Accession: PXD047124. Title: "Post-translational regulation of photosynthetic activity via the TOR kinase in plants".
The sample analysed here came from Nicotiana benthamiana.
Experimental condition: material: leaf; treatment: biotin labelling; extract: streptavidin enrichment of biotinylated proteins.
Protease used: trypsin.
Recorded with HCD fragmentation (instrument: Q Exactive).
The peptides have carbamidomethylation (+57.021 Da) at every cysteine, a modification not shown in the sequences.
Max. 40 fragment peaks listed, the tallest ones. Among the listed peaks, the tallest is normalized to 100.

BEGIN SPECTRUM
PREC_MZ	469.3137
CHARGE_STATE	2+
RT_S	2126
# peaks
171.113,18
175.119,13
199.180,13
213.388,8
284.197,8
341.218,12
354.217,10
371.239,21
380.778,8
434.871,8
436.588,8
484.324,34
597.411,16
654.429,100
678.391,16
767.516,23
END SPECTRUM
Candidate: GLIGILPVR
Estimated confidence: 0.99
Mods: none; Calculated monoisotopic mass: 936.6120 Da; Bond coverage: 6 of 8; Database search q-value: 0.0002; Precursor neutral mass: 936.613 Da; Residues whose order the peaks leave open: G1-L2, P7-V8
Assigned peaks: b2 at 171.113, y1 at 175.119, b3 at 284.197, b4 at 341.218, y3-17 at 354.217, y3 at 371.239, y4 at 484.324, y5 at 597.411, y6 at 654.429, y7 at 767.516